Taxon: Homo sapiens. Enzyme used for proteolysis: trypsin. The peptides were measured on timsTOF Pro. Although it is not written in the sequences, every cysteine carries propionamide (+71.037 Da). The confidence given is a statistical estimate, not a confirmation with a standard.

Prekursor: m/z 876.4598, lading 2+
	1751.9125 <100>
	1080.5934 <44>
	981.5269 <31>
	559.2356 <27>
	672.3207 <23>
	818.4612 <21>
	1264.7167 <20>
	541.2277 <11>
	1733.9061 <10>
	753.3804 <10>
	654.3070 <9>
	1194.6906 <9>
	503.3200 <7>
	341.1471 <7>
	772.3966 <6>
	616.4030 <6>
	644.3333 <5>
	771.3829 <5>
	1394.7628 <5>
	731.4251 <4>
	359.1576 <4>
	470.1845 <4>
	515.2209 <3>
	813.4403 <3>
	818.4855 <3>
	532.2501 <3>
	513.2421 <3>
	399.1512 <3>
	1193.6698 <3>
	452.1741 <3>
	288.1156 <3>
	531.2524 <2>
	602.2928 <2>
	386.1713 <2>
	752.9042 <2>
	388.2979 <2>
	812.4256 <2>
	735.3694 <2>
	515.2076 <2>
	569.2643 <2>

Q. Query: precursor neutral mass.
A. Evaluating 2 × (m/z − 1.00728) gives 1750.905 Da.

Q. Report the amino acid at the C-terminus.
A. K (lysine).

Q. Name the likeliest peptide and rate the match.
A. AGTEEAIVYSDIDLKK
ID confidence: near certain, 99%
Alternative assignments: none found

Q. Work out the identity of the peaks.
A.
341.1471  b4-H2O
359.1576  b4
388.2979  y3
470.1845  b5-H2O
503.3200  y4
541.2277  b6-H2O
559.2356  b6
616.4030  y5
654.3070  b7-H2O
672.3207  b7
731.4251  y6
752.9042  y13-H2O++
753.3804  b8-H2O
771.3829  b8
812.4256  y14++
818.4612  y7
981.5269  y8
1080.5934  y9
1193.6698  y10
1264.7167  y11
1751.9125  prec

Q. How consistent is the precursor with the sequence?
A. The error is +3.5 ppm relative to the theoretical m/z of 876.4567.

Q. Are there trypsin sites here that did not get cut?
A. 1 left uncut: after K15.

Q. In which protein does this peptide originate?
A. Omega-amidase NIT2 (NIT2, Q9NQR4), residues 235 to 250.